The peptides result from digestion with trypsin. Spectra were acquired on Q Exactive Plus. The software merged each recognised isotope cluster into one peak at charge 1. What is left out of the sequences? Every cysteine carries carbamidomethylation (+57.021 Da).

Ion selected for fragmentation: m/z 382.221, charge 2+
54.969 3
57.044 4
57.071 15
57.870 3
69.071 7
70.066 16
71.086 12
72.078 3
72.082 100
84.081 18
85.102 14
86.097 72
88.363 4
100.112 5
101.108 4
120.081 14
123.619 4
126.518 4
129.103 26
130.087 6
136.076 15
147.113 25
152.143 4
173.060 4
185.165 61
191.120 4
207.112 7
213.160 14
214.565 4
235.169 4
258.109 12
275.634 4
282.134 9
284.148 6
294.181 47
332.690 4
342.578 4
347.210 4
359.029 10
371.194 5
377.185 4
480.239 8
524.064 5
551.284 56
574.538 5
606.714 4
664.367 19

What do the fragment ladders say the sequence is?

The uncharged mass of the precursor at m/z 382.221 (2+) is 762.427 Da.

Series: y; read from: C-terminus; start: water plus a proton (19.018):
y1 147.113: +128.095 = K
y2 294.181: +147.068 = F
y4 480.239: +186.058 = a gap (could be A + D, or E + G, in either order)
y5 551.284: +71.045 = A
y6 664.367: +113.083 = L/I
From the end of the y ladder to the whole peptide (MH+): 99.07 = V

That gives VLA[186.058]FK; these steps do not settle the rest. Any L could be I.

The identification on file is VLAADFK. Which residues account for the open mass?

AD accounts for the 186.058 gap (calc. 186.064).
Calculated mass 762.428 Da; observed 762.427 Da.

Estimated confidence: probable
Next best: VIGM[Oxidation]SLK (unlikely)
Peak identities, assuming the first: 72.082 V immonium; 86.097 L/I immonium; 185.165 a2; 551.284 y5; 294.181 y2; 129.103 y1-18; 147.113 y1; 664.367 y6; 84.081 K-17 immonium; 120.081 F immonium; 213.160 b2; 258.109 AAD internal; 480.239 y4; 130.087 y1-17; 371.194 LAAD internal; 332.690 y6^2; 101.108 K immonium